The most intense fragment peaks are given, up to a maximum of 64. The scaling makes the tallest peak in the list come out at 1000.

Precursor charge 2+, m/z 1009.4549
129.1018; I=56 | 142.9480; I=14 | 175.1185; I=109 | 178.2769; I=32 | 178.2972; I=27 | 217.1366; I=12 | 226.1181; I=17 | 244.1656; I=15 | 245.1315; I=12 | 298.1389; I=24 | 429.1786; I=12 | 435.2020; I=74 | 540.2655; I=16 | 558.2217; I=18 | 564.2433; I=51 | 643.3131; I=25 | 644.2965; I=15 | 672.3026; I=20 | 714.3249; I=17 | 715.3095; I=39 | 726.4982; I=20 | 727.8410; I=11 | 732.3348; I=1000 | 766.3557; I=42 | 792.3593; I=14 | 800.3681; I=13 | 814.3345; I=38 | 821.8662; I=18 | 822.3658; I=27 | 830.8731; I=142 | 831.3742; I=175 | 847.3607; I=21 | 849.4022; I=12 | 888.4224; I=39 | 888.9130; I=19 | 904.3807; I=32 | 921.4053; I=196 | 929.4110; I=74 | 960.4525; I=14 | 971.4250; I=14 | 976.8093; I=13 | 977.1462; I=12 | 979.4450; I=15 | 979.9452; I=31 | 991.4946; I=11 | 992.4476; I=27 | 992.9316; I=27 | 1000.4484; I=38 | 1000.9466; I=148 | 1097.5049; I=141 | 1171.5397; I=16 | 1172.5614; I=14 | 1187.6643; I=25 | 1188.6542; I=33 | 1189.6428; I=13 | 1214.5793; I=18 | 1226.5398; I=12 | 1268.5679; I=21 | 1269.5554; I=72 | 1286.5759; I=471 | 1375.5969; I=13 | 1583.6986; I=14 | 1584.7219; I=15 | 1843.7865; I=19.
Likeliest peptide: NKDERYDHLDPAEMER
Match probability: 0.98
Alternatives: none close
Modified residues: none | Chemical formula: C83H128N26O31S | Precursor error: -0.3 ppm | Explained intensity: 81% | Protein match: Heat shock 70 kDa protein 4L (Hspa4l, P48722) | Species: Mus musculus | Residues whose order the peaks leave open: N1-D3, Y6-D7, P11-A12, M14-E15
Annotated peaks: y1 175.1185, b2-NH3 226.1181, int. PAE 298.1389, int. PAEM 429.1786, y3 435.2020, int. PAEME 558.2217, y4 564.2433, b5 643.3131, y6-H2O 714.3249, y6-NH3 715.3095, b12^2 727.8410, y6 732.3348, y12^2 766.3557, b13^2 792.3593, y13-H2O^2 821.8662, y13-NH3^2 822.3658, y13^2 830.8731, y13^2 M+1 831.3742, y7 847.3607, b7-NH3 904.3807, b7 921.4053, y8 960.4525, p-H2O^2 1000.4484, p-NH3^2 1000.9466, y9 1097.5049, b9 1171.5397, b10-H2O 1268.5679, b10-NH3 1269.5554, b10 1286.5759, y11 1375.5969, b13 1583.6986, b15 1843.7865

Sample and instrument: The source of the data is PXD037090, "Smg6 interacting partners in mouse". The origin of the sample is Mus musculus. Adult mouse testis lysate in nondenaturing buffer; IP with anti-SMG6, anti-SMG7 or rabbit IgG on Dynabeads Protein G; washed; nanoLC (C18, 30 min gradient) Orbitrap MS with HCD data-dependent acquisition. Sample details: material: chromatoid body from testis; genotype: Smg6 germ-cell conditional knockout (Ngn3-Cre); extract: DDX4 immunoprecipitation (chromatoid body isolation). Protein digestion was performed with trypsin. The spectra come from LTQ Orbitrap Elite, and fragmentation was by HCD.